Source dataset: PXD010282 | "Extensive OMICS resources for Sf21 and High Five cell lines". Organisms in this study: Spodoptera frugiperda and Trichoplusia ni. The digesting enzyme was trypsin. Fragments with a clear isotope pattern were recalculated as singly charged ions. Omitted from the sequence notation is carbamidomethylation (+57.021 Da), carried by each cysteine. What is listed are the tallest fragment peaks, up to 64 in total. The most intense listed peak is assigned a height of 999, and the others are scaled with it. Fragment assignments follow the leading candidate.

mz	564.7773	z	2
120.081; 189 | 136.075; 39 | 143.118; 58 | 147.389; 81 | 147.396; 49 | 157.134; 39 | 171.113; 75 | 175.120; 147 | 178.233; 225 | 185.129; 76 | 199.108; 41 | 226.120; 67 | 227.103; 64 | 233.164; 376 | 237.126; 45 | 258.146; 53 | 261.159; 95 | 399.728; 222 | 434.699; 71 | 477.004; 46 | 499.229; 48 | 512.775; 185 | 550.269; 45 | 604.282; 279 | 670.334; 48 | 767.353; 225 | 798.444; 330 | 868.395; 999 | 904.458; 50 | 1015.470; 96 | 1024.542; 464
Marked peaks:
120.08	imm(F)
136.08	imm(Y)
175.12	y1+
233.16	a2+
261.16	b2+
434.70	y6++
499.23	y7-H2O++
604.28	y4+
670.33	b5-H2O+
767.35	y5+
868.40	y6+
1015.47	y7+
Potential peptides:
- LFTYYHER, 99%
Modified residues: none
Calculated monoisotopic mass: 1127.5400 Da
Precursor mass error: +0.0 ppm
Share of listed intensity explained: 54%
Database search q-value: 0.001
Measured neutral mass: 1127.540 Da
Residues whose order the peaks leave open: Y5-E7